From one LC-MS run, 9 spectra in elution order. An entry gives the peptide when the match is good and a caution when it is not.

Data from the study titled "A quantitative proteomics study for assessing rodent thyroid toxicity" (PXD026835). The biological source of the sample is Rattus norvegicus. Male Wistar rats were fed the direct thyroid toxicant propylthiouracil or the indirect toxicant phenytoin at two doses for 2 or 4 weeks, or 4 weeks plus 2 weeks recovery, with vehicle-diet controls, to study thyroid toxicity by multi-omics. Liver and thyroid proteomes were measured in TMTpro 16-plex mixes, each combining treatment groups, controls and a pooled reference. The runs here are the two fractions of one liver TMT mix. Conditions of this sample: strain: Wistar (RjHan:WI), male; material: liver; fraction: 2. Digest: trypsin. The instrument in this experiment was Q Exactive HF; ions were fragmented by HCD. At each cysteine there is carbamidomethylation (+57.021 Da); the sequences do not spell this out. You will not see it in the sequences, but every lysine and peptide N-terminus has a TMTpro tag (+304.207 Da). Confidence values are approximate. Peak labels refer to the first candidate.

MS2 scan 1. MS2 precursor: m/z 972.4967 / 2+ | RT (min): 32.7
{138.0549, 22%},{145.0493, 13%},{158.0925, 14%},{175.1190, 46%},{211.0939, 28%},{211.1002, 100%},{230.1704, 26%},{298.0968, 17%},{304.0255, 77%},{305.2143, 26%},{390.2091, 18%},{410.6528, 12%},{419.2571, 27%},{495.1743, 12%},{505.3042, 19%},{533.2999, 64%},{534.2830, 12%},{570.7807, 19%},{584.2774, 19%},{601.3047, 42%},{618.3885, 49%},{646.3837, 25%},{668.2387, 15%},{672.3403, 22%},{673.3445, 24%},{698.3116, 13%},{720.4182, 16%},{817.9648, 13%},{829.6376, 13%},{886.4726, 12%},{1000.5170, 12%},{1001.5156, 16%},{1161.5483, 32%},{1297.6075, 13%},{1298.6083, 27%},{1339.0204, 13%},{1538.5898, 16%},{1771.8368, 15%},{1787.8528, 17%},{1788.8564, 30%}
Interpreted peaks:
b(2) 533.30
a(3) 618.39
y(1) 175.12
y(6) 601.30
b(1) 419.26
y(12) isotope 1298.61
intact tag 305.21
b(3) 646.38
y(7) isotope 673.34
y(7) 672.34
y(6)-NH3 584.28
a(2) 505.30
b(7)-H2O++ 570.78
y(4) 390.21
y(10) isotope 1001.52
y(1)-NH3 158.09
y(12) 1297.61
y(10) 1000.52
y(9) 886.47
Possible peptides:
* NNIHCNTIAPNAGSR isolated at M+1 | firm

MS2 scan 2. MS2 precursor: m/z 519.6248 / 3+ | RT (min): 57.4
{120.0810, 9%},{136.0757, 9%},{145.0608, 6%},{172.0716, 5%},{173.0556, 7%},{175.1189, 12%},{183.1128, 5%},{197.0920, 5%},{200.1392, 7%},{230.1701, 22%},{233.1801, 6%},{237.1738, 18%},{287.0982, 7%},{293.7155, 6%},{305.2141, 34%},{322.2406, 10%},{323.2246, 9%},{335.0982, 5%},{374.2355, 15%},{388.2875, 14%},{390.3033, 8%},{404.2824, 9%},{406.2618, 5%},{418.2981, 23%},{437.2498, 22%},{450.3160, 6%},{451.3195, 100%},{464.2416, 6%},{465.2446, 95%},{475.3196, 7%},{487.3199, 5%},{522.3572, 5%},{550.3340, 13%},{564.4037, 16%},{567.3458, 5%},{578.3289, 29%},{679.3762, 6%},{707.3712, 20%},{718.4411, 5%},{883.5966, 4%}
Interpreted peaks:
y(1) 451.32
b(1) 465.24
intact tag 305.21
b(2) 578.33
a(1) 437.25
b(3) 707.37
y(2) 564.40
a(2) 550.33
internal-N(deam)GN 287.10
internal-N(deam)G 173.06
internal-N(deam)G-CO 145.06
a(3) 679.38
internal-GN 172.07
y(4)-NH3 718.44
Possible peptides:
* CLEN(deam)GNLK | good
* CLENGN(deam)LK | speculative

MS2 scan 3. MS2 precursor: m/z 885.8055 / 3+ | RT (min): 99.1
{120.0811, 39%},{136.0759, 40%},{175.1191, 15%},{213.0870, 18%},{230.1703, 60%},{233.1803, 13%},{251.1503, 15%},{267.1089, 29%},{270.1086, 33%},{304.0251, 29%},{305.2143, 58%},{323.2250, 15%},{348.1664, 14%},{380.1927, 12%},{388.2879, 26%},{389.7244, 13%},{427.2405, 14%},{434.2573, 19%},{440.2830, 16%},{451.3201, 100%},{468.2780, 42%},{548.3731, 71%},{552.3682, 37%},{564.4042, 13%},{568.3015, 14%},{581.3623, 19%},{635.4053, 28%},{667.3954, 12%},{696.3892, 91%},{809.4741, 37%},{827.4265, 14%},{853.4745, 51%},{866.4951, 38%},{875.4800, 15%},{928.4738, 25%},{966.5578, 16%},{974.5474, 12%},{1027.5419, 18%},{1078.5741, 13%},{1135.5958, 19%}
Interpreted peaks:
y(1) 451.32
b(3) 696.39
intact tag 305.21
b(1) 468.28
immonium Y 136.08
b(5) 866.50
b(4) 809.47
y(2) 552.37
internal-GPN(deam) 270.11
internal-HE 267.11
y(5) 928.47
b(8) 1135.60
b(2) 581.36
internal-PN(deam) 213.09
y(6) 1027.54
a(1) 440.28
internal-LH 251.15
y(4) 827.43
b(7) 1078.57
y(3) 667.40
internal-LHE 380.19
Possible peptides:
* YIDIGPN(deam)GLLHEVTCDTK isolated at M+1 | good

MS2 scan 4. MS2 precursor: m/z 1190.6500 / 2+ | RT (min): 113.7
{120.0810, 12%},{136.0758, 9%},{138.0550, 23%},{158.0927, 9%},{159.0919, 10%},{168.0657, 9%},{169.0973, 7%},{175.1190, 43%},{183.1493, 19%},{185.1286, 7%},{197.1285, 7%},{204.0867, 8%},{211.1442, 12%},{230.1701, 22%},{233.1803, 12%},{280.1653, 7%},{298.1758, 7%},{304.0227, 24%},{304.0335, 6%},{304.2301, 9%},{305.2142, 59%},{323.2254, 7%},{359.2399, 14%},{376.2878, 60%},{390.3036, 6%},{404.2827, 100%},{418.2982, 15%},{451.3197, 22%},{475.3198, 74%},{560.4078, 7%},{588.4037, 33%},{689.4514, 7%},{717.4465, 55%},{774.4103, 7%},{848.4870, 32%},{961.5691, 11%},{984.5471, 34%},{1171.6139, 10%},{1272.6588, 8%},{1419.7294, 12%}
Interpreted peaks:
b(1) 404.28
b(2) 475.32
a(1) 376.29
intact tag 305.21
b(4) 717.45
y(1) 175.12
y(9) 984.55
b(3) 588.40
b(5) 848.49
internal-PI-CO 183.15
y(3) 359.24
immonium F 120.08
internal-PI 211.14
b(6) 961.57
y(1)-NH3 158.09
a(3) 560.41
internal-PIS-H2O 280.17
internal-PIS 298.18
internal-AL 185.13
y(7) 774.41
a(4) 689.45
Possible peptides:
* VALEMLFTGEPISAQEALR isolated at M+1 | firm

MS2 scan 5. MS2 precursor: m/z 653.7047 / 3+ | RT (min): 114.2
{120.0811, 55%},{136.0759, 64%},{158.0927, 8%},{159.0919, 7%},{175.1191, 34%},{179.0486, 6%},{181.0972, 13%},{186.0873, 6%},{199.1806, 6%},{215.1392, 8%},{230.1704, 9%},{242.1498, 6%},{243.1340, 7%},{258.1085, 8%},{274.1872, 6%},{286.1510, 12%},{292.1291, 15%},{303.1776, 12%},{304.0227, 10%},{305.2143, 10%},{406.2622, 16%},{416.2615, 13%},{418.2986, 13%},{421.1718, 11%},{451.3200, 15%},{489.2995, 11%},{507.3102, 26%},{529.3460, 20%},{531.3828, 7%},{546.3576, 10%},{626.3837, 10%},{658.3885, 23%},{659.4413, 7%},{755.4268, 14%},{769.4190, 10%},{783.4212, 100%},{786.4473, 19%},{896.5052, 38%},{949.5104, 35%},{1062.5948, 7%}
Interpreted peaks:
b(4) 783.42
immonium Y 136.08
immonium F 120.08
b(5) 896.51
y(7) 949.51
y(1) 175.12
b(2) 507.31
y(5) 658.39
y(4) 529.35
y(6) 786.45
b(1) 406.26
internal-YQ 292.13
a(4) 755.43
y(3) 416.26
y(2)-NH3 286.15
y(2) 303.18
internal-YQE 421.17
b(2)-H2O 489.30
intact tag 305.21
a(3) 626.38
y(6)-NH3 769.42
internal-EL-CO 215.14
y(1)-NH3 158.09
internal-QE 258.11
internal-EL 243.13
y(8) 1062.59
internal-LQ 242.15
Possible peptides:
* TTFELIYQELLQR isolated at M+1 | firm

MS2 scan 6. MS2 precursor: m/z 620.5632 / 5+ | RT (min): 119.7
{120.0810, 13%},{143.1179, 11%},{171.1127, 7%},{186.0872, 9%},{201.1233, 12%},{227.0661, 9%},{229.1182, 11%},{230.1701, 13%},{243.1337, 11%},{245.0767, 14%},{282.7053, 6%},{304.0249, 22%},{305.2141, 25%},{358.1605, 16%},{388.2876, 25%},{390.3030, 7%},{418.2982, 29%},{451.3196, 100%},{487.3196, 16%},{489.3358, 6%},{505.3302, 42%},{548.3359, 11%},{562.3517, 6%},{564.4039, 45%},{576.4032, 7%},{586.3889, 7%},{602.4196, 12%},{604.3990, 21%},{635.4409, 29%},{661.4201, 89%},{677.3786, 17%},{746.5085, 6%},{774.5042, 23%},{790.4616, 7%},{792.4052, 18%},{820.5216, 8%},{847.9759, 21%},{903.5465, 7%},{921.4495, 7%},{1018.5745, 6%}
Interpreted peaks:
y(1) 451.32
b(4) 661.42
y(2) 564.40
b(2) 505.33
y(3) 635.44
b(1) 418.30
intact tag 305.21
b(5) 774.50
b(3) 604.40
b(10)++ 847.98
internal-DEKD 792.41
internal-DEK 677.38
internal-LED 358.16
b(2)-H2O 487.32
internal-ED 245.08
internal-DL-CO 201.12
internal-KD 548.34
internal-GL-CO 143.12
internal-LE 243.13
internal-DL 229.12
internal-GQ 186.09
internal-ED-H2O 227.07
y(5) 820.52
b(6) 903.55
a(1) 390.30
a(3) 576.40
b(9)++ 790.46
b(3)-H2O 586.39
internal-GL 171.11
internal-EK 562.35
b(7) 1018.57
a(5) 746.51
y(2)++ 282.71
Possible peptides:
* LSVGLEDEKDLLEDLGQALK isolated at M+1 | firm

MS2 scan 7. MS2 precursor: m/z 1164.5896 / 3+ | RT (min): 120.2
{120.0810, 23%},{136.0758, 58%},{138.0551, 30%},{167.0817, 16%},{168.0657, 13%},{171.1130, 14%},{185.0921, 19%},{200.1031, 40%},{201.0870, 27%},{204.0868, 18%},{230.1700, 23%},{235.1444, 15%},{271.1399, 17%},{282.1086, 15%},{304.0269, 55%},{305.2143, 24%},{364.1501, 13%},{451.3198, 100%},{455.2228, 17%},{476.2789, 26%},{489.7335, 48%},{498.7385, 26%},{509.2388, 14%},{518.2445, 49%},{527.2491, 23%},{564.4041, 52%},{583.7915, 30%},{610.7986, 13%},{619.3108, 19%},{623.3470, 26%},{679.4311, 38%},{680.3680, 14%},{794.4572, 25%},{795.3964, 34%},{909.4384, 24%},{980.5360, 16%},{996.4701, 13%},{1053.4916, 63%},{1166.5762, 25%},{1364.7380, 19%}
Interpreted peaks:
y(1) 451.32
b(8) 1053.49
immonium Y 136.08
y(2) 564.40
internal-AQ 200.10
y(3) 679.43
b(5) 795.40
internal-AE 201.09
b(3) 623.35
b(2) 476.28
y(4) 794.46
b(9) 1166.58
intact tag 305.21
b(6) 909.44
immonium F 120.08
internal-PS 185.09
y(9) 1364.74
internal-AQA 271.14
internal-PS-H2O 167.08
y(5) 980.54
b(4) 680.37
internal-GL 171.11
b(7) 996.47
internal-AEY 364.15
Possible peptides:
* GNFGDNSGLAEYVAQAIDPSLSWDDIK isolated at M+1 | fair
* GNFGDNSGLAEYVAQ(deam)AIDPSLSWDDIK | speculative

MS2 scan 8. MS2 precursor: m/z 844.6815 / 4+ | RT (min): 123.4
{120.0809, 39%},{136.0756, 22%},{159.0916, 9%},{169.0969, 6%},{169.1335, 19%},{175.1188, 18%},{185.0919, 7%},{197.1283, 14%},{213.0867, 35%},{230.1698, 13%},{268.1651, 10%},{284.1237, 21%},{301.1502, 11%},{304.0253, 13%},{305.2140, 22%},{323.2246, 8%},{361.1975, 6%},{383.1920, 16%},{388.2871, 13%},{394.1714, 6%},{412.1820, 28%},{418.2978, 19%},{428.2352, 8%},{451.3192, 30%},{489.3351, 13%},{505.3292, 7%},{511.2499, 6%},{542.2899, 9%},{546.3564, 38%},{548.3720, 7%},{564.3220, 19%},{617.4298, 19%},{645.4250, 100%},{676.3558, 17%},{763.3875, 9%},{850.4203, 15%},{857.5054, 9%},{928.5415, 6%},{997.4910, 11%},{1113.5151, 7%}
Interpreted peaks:
b(4) 645.43
immonium F 120.08
b(3) 546.36
internal-PD 213.09
internal-PDAQ 412.18
intact tag 305.21
immonium Y 136.08
internal-PDA 284.12
b(1) 418.30
internal-VP-CO 169.13
a(4) 617.43
y(1) 175.12
y(5) 676.36
internal-VPDA 383.19
y(7) 850.42
internal-VP 197.13
b(2) 489.34
y(8) 997.49
internal-APV 268.17
b(6) 857.51
immonium W 159.09
y(6) 763.39
internal-SP 185.09
y(2) 361.20
internal-AP 169.10
b(7) 928.54
internal-PVADQ 511.25
Possible peptides:
* LAGVPDAQAM(ox)APVADQLYEDFSSPFAWR isolated at M+3 | good

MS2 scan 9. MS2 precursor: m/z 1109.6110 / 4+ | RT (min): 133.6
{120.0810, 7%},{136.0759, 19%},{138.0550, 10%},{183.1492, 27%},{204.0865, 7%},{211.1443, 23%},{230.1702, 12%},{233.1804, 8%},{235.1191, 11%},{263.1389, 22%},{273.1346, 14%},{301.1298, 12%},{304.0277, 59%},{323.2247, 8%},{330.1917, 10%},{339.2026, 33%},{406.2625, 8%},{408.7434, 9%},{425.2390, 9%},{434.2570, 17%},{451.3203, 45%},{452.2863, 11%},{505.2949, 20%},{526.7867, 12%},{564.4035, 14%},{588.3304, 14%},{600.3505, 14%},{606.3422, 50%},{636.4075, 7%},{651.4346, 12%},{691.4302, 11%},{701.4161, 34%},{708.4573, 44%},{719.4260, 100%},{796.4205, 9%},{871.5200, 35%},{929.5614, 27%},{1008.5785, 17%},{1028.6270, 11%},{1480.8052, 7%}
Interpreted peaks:
b(4) 719.43
b(3) 606.34
y(1) 451.32
y(4) 708.46
y(5) 871.52
b(4)-H2O 701.42
internal-PIQ 339.20
internal-IP-CO 183.15
b(6) 929.56
internal-IP 211.14
b(2) 505.29
immonium Y 136.08
y(6) 1008.58
b(1) 434.26
b(3)-H2O 588.33
y(2) 564.40
internal-YH-CO 273.13
y(3) 651.43
internal-YH 301.13
internal-PIQI 452.29
y(4)-NH3 691.43
b(7) 1028.63
internal-HP 235.12
a(1) 406.26
internal-PIQILA 636.41
Possible peptides:
* EATIPIVNGLSDLYHPIQILADYLTLQEHYGSLK isolated at M+2 | tentative
* EATIPIVNGLSDLYHPIQILADYLTLQ(deam)EHYGSLK isolated at M+1 | speculative
* EATIPIVN(deam)GLSDLYHPIQILADYLTLQEHYGSLK isolated at M+1 | speculative
* EATIPIVNGLSDLYHPIQ(deam)ILADYLTLQEHYGSLK isolated at M+1 | speculative